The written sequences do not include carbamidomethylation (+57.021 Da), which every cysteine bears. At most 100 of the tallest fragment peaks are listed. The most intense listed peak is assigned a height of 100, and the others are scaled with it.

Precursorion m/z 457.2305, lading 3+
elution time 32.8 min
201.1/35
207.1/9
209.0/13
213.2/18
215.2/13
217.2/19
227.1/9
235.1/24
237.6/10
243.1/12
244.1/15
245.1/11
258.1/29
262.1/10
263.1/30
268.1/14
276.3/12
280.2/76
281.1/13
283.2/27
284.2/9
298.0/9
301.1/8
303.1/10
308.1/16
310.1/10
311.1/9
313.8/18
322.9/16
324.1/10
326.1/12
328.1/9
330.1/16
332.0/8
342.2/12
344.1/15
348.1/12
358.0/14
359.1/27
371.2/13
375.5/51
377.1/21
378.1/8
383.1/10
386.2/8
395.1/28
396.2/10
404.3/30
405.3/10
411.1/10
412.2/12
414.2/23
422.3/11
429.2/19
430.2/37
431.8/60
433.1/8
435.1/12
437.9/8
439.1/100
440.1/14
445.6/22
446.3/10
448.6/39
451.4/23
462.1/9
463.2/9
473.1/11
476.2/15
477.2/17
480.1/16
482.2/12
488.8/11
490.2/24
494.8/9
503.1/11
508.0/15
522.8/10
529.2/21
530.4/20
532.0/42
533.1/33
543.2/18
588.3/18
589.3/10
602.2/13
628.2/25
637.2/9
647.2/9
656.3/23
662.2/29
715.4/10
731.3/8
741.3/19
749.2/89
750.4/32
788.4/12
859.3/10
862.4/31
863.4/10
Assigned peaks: y2 303.1; y3 404.3; y5 662.2; y6 749.2; y6(2+) 375.5; y7 862.4; y7(2+) 431.8; y9(2+) 532.0; b2 308.1; b3 395.1; b4 508.0; a2 280.2; b3 13C 396.2; y3 13C 405.3; y6 13C 750.4; y7 13C 863.4
Suggested sequence: CFSLISEETKR
Confidence: high, 99%
Theoretical neutral mass: 1368.6708 Da
Precursor mass error: -0.8 ppm
Intensity explained: 28%
Backbone bonds with an ion: 7 of 10
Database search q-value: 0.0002
Taxon: Bacillus subtilis
Order not fixed by the main ion series: C1-F2, K10-R11

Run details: Origin (species): Bacillus subtilis subsp. subtilis NCIB 3610 = ATCC 6051 = DSM 10. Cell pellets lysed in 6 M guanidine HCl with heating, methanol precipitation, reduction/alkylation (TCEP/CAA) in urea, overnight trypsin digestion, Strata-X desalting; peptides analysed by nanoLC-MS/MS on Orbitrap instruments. Sample conditions: strain: NCIB 3610; material: pellicle biofilm cells; time: 32 h. The peptides come from proteins digested with trypsin. Peptides were fragmented with HCD. Fragment m/z values are accurate only to about 0.5.